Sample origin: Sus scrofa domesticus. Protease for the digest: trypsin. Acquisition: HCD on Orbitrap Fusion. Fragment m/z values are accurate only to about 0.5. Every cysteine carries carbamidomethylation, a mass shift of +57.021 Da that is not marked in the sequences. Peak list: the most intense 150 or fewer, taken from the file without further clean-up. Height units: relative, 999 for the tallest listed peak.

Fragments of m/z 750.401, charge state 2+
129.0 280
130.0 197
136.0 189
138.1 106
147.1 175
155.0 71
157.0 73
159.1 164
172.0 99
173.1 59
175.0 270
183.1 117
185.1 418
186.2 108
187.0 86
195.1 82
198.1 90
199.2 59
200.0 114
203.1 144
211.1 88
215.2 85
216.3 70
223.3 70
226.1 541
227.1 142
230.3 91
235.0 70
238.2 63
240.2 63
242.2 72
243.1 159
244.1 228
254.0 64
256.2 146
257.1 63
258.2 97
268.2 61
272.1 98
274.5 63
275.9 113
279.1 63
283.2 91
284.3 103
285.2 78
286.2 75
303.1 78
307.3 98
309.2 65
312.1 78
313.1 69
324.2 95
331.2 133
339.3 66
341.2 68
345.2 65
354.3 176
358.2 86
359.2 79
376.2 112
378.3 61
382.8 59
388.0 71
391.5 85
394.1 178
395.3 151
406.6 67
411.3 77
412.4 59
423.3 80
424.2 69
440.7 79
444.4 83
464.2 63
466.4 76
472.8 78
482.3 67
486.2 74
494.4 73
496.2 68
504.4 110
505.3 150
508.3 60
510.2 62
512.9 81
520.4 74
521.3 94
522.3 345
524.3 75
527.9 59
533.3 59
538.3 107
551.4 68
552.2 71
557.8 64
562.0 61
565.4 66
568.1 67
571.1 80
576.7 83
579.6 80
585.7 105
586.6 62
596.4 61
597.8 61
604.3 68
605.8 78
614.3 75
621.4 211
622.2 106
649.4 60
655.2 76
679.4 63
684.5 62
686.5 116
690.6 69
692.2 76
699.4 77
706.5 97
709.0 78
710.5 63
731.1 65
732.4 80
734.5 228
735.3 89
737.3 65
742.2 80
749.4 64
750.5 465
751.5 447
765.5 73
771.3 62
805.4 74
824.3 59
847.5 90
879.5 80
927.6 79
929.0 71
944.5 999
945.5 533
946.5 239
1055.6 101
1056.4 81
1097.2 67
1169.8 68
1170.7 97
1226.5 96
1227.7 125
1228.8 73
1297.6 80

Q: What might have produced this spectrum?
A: TTAGPQPLLVQSCK
ID confidence: 99%

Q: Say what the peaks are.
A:
147.1,y1
307.3,y2
394.1,y3
522.3,y4
621.4,y5
734.5,y6
847.5,y7
944.5,y8
1297.6,y12
203.1,b2
331.2,b4
879.5,b9
376.2,y3-H2O
604.3,y5-NH3
1055.6,y9-NH3
185.1,b2-H2O
256.2,b3-H2O
538.3,b6-H2O
303.1,a4
622.2,y5 isotope
735.3,y6 isotope
945.5,y8 isotope
1056.4,y9-NH3 isotope

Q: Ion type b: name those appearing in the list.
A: b2, b4 and b9.

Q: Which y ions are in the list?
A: y1, y2, y3, y4, y5, y6, y7, y8 and y12.

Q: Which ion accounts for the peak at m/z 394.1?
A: At m/z 394.1: y3, corresponding to the last 3 residues (SCK), charge 1+.

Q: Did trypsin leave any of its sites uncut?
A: Zero.